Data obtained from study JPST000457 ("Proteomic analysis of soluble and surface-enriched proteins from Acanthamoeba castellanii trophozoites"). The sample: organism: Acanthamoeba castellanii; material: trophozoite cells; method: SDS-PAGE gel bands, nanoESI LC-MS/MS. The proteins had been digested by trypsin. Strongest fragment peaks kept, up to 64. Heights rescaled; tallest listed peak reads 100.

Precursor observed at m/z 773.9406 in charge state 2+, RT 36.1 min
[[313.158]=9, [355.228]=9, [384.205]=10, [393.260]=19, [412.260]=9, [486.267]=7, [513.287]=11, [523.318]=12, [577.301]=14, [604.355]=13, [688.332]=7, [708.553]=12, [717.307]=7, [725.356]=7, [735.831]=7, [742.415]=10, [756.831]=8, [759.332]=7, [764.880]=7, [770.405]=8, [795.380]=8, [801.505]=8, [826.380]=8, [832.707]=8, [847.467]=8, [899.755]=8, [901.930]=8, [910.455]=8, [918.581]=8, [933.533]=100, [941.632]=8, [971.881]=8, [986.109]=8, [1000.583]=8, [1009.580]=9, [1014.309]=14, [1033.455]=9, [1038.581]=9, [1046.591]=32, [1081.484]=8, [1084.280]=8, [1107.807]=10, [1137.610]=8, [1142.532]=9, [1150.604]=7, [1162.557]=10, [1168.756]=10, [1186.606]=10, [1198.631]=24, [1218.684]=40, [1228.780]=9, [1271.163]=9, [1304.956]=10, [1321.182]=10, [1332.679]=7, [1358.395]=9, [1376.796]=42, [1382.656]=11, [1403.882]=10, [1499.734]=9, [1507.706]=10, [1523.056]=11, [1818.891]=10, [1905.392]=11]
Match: VAGTTALLNALEFVK
Estimated confidence: 90%
Other candidates: none in contention
Monoisotopic mass: 1545.8766 Da
Mass error: -6.5 ppm
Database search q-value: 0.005
Order not fixed by the main ion series: V1-A2, G3-T4, T5-A6, L8-E12, F13-K15
Peak labels:
y(3): 393.260
y(8): 933.533
y(9): 1046.591
b(12)-NH3: 1137.610
y(11): 1218.684
y(13): 1376.796